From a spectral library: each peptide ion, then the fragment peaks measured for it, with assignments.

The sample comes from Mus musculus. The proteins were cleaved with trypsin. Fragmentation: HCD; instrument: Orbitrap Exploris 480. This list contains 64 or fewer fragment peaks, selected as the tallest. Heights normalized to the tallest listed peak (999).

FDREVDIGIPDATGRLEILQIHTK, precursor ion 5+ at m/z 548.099
110.071 466 imm(H)
120.081 364 imm(F)
129.102 134 y(1)-H2O
136.076 100
143.118 191
147.113 79 y(1)
185.092 227 PD-CO internal
201.123 124 EV-CO internal
213.087 260 PD internal
227.791 93
229.118 67 EV internal
239.113 81 HT internal
248.160 160 y(2)
284.125 61 PDA internal
310.164 69
364.149 65
367.210 101 y(3)-H2O
381.675 84 b(6)++
385.219 225 y(3)
419.487 62
420.714 169
423.741 198
423.993 199
424.235 109
477.258 142
498.301 117 y(4)
520.248 67
522.302 106
536.626 68
542.629 90
558.648 153
564.652 628 y(15)+++
597.826 88
609.337 85 y(5)-NH3
615.263 67
623.350 78
626.362 107 y(5)
647.309 71 b(5)
654.398 93 y(11)++
660.364 78
674.380 73
695.909 61 y(12)-H2O++
704.916 234 y(12)++
725.402 69
731.427 115 y(13)-H2O++
739.450 97 y(6)
740.437 431 y(13)++
762.341 632 b(6)
764.354 79
788.944 147 y(14)-H2O++
797.948 595 y(14)++
817.426 88
819.353 108
834.418 71
840.415 109
846.477 172 y(15)++
875.418 65 b(7)
904.455 61 a(8)
932.445 999 b(8)
953.509 83
982.568 67
1017.542 159 a(9)
1045.533 128 b(9)
1210.670 73
Estimated confidence: almost certain, 99%

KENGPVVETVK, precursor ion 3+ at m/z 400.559
110.071 118
112.087 18
113.070 73
115.086 33
129.102 125 y(1)-H2O
130.086 30 y(1)-NH3
136.076 95
147.113 107 y(1)
157.108 17
158.092 44
159.075 21
161.074 28
173.127 25
175.090 19
175.119 999
198.124 51
201.123 36
213.086 18
226.118 218
227.783 25
227.808 26
229.118 29
238.118 17
241.123 16
243.144 46
244.165 27
246.181 51 y(2)
249.097 18
268.140 19
269.124 37
286.151 97
287.641 21
303.177 55
312.156 27
313.161 153
323.171 28
330.165 31
340.197 50
347.226 59 y(3)
361.198 33
362.201 33
364.208 27
365.194 43
366.177 96
382.219 254
383.203 460
394.171 27
411.203 48 b(4)-H2O
412.185 43 b(4)-NH3
413.183 17
429.208 149 b(4)
434.210 20
458.260 30 y(4)-H2O
476.275 64 y(4)
509.233 18 b(5)-NH3
547.283 26
575.340 95 y(5)
597.325 30
608.306 23 b(6)-NH3
611.290 30
625.328 49 b(6)
674.408 22 y(6)
690.328 18
760.423 25
Estimated confidence: almost certain, 98%

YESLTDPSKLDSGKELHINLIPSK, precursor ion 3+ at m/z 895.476
110.071 52 imm(H)
129.102 152 y(1)-H2O
130.086 67 y(1)-NH3
136.076 370 imm(Y)
147.113 158 y(1)
157.097 32 y(3)-H2O++
173.128 65 SL-CO internal
185.092 74 PS internal
201.123 65 SL internal
216.134 60 y(2)-H2O
234.145 176 y(2)
251.150 35 LH internal
265.118 321 a(2)
293.113 295 b(2)
313.187 154 y(3)-H2O
331.197 999 y(3)
341.218 35 INL internal
362.134 128 b(3)-H2O
380.145 214 b(3)
417.198 45 SLTD internal
444.284 68 y(4)
447.225 33
475.218 46 b(4)-H2O
478.276 39 LHIN internal
541.300 45 PSKLD internal
591.362 61
671.410 57 y(6)
709.299 53 b(6)
710.370 57
766.926 74 y(14)-H2O++
784.494 55 y(7)
798.439 51
823.467 76 y(15)-H2O++
875.468 39
918.481 37
921.553 51 y(8)
931.504 43
950.968 38 b(17)++
975.020 58
980.051 34 y(18)-NH3++
988.560 174 y(18)++
1007.509 33 b(18)++
1031.564 79
1046.085 35 y(19)++
1055.564 34
1064.542 46 b(19)++
1096.604 67 y(20)++
1105.634 41
1107.090 37
1107.580 78
1108.066 33
1121.081 91 b(20)++
1121.576 138 b(20)++ 13C
1163.648 42
1164.125 44
1169.102 38 b(21)-NH3++
1177.621 105 b(21)++
1178.117 169 b(21)++ 13C
1196.659 60 y(22)++
1197.157 97 y(22)++ 13C
1220.667 40
1249.600 49 b(11)
1645.935 74 y(15)-H2O
1647.903 37
Estimated confidence: almost certain, 99%

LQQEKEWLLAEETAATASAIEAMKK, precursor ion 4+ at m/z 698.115
129.102 610 y(1)-H2O
130.065 459
131.118 553
145.097 194 TA-CO internal
147.113 176 y(1)
157.133 196 LA-CO internal
159.091 604 imm(W)
173.092 574 TA internal
185.128 220 LA internal
201.087 468 AE internal
213.087 186 ET-H2O internal
225.123 244 b(2)-NH3
226.119 137 TAA-H2O internal
231.097 151 ET internal
242.149 636 b(2)
244.129 124 TAA internal
259.092 178 EE internal
275.207 188 y(2)
284.123 130
314.172 169 LAE internal
324.118 135
330.130 198 AEE internal
342.128 226
370.209 143 b(3)
395.155 134
406.248 228 y(3)
413.166 283
457.740 279
471.737 185 b(7)++
472.241 210 b(7)++ 13C
477.285 363 y(4)
484.203 196
499.250 157 b(4)
514.283 199
525.286 195 y(10)++
528.282 284 b(8)++
557.307 145 KEWL internal
560.804 191 y(11)++
596.332 133
606.327 507 y(5)
646.848 183 y(13)++
701.317 120
711.370 152 y(14)++
719.411 445 y(6)
756.389 279 b(6)
757.382 145
767.386 115
769.391 137
775.883 143 y(15)++
790.447 392 y(7)
797.383 131
811.405 236 y(16)++
814.403 145
877.480 865 y(8)
925.446 162 b(7)-NH3
926.475 134
927.474 148
942.467 495 b(7)
948.517 731 y(9)
1049.565 999 y(10)
1055.552 486 b(8)
1120.601 700 y(11)
1191.637 384 y(12)
1292.682 210 y(13)
Estimated confidence: almost certain, 99%

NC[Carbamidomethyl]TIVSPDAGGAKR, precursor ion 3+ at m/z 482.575
110.071 999
120.081 183
124.039 280
128.107 166
129.102 531
130.086 174
132.077 423
136.075 325
147.113 188
158.092 128 y(1)-NH3
159.092 183
167.093 202
173.128 290
175.119 818 y(1)
187.144 509
195.088 211
197.129 118
201.123 169
213.087 191
215.139 324
239.114 481
249.097 140
261.661 225
267.108 137
272.172 116
275.081 237 b(2)
280.170 119 y(6)++
290.172 117
310.152 117
312.178 285
316.112 133
358.117 134 b(3)-H2O
386.209 637 y(8)++
421.222 116
425.263 208
429.725 366 y(9)++
438.247 214
488.294 359 y(5)
522.315 533
554.220 520
559.331 520 y(6)
576.336 128
579.336 368
620.259 208
646.370 155
647.288 177
647.384 131
648.374 250
666.368 397
667.311 184
674.358 372 y(7)
749.302 225
761.397 155
762.397 394
763.400 758
771.411 473 y(8)
780.410 158
803.382 167
841.423 117 y(9)-NH3
850.352 284
858.442 417 y(9)
863.449 127
864.449 459
957.512 228 y(10)
Estimated confidence: almost certain, 99%